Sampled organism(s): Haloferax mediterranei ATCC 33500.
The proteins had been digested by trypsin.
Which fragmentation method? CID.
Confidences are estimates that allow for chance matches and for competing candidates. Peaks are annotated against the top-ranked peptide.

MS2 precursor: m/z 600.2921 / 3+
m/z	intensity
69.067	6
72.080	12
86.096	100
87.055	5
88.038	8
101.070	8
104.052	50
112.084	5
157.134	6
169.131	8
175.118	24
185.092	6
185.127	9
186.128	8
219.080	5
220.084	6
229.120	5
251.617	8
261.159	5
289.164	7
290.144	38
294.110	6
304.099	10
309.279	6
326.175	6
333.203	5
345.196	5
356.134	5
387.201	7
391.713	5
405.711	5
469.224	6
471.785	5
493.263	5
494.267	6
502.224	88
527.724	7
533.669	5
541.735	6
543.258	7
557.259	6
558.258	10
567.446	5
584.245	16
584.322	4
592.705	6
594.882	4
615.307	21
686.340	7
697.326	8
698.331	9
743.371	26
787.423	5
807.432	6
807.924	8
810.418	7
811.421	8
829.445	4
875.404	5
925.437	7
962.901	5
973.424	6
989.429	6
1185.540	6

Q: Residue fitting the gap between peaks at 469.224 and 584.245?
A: gap=115.021; residue=aspartate (D); residue mass=115.027

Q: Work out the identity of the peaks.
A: 175.12 y1 +R; 290.14 y2 +D; 502.22 y4 +PD; 251.62 y4++; 615.31 y5 +I; 686.34 y6 +A; 743.37 y7 +G; 989.43 y9 +DM; 356.13 b3 +MHS; 469.22 b4 +L; 584.25 b5 +D; 697.33 b6 +L; 810.42 b7 +I; 405.71 b7++; 925.44 b8 +D; 557.26 b10++ +MG; 543.26 y10-NH3++; 157.13 internal AI-CO; 185.13 internal AI; 86.10 imm(L/I); 88.04 imm(D); 104.05 imm(M)

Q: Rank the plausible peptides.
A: MHSLDLIDMGAIPDDR
Confidence: 90%
Also possible: nothing close

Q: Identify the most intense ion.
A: It is imm(L/I) at m/z 86.096: the immonium ion of leucine or isoleucine.

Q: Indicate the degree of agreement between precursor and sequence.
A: Expected m/z 600.2869; deviation +8.6 ppm.

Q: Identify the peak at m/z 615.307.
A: You are looking at y5 at m/z 615.307, which corresponds to the last 5 residues (IPDDR), charge 1+.

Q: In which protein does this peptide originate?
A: Ribonuclease J (rnj, I3R851), residues 50 to 65.